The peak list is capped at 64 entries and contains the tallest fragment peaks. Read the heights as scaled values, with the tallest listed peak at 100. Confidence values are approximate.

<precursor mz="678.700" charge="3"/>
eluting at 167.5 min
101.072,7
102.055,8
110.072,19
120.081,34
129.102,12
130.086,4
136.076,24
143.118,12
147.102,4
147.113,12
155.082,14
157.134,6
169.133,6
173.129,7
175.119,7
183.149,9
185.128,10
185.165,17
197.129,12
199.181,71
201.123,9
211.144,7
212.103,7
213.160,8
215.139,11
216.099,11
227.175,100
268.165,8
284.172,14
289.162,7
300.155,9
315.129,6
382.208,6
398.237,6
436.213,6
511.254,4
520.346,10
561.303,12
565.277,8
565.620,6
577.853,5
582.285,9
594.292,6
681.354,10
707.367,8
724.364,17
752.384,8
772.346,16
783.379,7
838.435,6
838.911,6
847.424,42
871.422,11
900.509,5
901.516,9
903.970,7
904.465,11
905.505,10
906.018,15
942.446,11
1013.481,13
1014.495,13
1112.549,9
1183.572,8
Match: ILIPGINEAVAAVTEEEHK at M+1, fairly high, 90%
Modifications: none
Chemical formula: C90H149N23O30
Intensity explained: 58%
Species: Homo sapiens
Measured neutral mass: 2033.078 Da (M+1 peak)
Residues whose order the peaks leave open: P4-E8, T14-E17
What each peak is: 227.175 -> b2+, 199.181 -> a2+, 847.424 -> y16++, 110.072 -> immonium H, 772.346 -> y6+, 155.082 -> int. PG, 284.172 -> y2+, 1013.481 -> y9+, 147.113 -> y1+, 129.102 -> y1-H2O+, 904.465 -> y17++ iso1, 871.422 -> y7+, 942.446 -> y8+, 582.285 -> int. PGINEA, 183.149 -> int. IP-CO, 1112.549 -> y10+, 300.155 -> int. EAV, 201.123 -> int. VT, 1183.572 -> y11+, 268.165 -> int. IPG, 102.055 -> immonium E, 173.129 -> int. VT-CO, 211.144 -> int. IP, 903.970 -> y17++, 315.129 -> int. NEA, 436.213 -> y7++, 382.208 -> int. PGIN, 838.911 -> y16-NH3++, 130.086 -> y1-NH3+, 511.254 -> int. PGINE

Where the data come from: Species sampled: Homo sapiens. Sample conditions: material: prostate tissue, FFPE radical prostatectomy; method: Super-SILAC spike-in standard, Q Exactive; extract: whole cell protein extract, FASP digest, SAX fractionation. The peptide ions were fragmented by HCD.